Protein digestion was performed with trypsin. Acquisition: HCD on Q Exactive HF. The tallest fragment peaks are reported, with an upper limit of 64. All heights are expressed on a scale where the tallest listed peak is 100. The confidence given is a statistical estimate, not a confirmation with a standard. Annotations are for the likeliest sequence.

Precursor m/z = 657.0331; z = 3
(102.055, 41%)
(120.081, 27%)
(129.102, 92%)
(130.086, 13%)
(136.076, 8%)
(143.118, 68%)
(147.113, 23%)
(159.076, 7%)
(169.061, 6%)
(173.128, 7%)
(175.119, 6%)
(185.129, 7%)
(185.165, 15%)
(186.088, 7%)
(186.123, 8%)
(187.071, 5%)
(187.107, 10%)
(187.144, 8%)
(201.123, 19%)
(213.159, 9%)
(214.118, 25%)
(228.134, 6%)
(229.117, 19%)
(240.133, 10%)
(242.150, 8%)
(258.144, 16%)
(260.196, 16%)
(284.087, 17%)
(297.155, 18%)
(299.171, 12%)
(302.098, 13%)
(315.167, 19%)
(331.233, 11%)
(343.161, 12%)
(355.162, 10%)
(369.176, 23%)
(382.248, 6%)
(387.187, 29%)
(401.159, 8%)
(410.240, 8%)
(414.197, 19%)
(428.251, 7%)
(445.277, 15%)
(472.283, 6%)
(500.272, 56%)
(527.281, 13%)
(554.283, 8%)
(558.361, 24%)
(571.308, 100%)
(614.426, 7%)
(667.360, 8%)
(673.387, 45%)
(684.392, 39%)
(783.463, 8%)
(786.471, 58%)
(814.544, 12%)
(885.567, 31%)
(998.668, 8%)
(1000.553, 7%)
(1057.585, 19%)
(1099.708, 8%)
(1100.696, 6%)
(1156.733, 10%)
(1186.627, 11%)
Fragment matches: 147.113: y1 +K, 260.196: y2 +L, 331.233: y3 +A, 445.277: y4 +N, 558.361: y5 +L, 673.387: y6 +D, 786.471: y7 +I, 1057.585: y10 +GDV, 1186.627: y11 +E, 258.144: b2 +(cam)-LS, 387.187: b3 +E, 500.272: b4 +L, 571.308: b5 +A, 684.392: b6 +L, 783.463: b7 +V, 129.102: y1-H2O, 130.086: y1-NH3, 428.251: y4-NH3, 240.133: b2-H2O, 369.176: b3-H2O, 143.118: a1, 159.076: int EG-CO, 169.061: int EG-H2O, 185.129: int LA, 185.165: int LV-CO, 186.088: int NA, 187.071: int EG, 201.123: int VE-CO, 213.159: int LV, 228.134: int LN, 229.117: int VE, 284.087: int EGD-H2O, 299.171: int LNA, 302.098: int EGD, 343.161: int DLN, 414.197: int DLNA, 102.055: imm(E)
First choice: (cam)-LSELALVEGDVIDLNALK 70%
Observed mass: 1968.077 Da